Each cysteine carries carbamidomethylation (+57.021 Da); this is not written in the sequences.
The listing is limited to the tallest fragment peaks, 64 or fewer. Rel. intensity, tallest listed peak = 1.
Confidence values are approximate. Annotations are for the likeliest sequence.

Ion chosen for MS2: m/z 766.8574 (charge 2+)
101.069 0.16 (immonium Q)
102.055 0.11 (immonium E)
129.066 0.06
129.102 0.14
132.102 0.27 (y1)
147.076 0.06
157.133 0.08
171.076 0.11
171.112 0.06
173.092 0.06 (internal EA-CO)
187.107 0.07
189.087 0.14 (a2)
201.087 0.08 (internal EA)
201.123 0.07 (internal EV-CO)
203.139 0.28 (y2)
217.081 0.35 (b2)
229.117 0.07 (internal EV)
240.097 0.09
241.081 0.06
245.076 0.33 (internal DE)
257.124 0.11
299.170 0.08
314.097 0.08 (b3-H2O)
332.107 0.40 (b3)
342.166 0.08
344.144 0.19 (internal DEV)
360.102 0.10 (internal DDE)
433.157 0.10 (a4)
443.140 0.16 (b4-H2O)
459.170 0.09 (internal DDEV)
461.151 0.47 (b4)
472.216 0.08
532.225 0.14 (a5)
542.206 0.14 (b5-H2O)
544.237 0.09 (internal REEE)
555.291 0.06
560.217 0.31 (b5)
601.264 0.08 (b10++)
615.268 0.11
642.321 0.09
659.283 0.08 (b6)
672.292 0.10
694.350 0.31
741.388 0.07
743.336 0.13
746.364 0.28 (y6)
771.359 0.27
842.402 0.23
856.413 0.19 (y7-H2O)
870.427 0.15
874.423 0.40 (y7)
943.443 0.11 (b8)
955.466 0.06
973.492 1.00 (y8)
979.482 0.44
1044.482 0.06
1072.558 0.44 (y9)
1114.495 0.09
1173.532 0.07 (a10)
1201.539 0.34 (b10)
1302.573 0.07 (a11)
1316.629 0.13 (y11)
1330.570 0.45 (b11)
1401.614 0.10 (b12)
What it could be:
- TDDEVVQREEEAI: 0.99
Molecular formula: C62H101N17O28
Share of listed intensity explained: 71%
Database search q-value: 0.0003
Protein match: Endoplasmin (Hsp90b1, P08113)
Species: Mus musculus
Measured neutral mass: 1531.700 Da
Order not fixed by the main ion series: T1-D2

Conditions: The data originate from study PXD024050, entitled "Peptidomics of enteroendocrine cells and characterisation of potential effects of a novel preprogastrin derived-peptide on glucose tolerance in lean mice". This sample is of Mus musculus origin. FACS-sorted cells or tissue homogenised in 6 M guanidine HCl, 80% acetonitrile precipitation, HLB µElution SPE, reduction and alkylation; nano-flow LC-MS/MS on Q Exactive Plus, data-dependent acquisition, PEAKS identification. Protease treatment was omitted before the peptides were measured.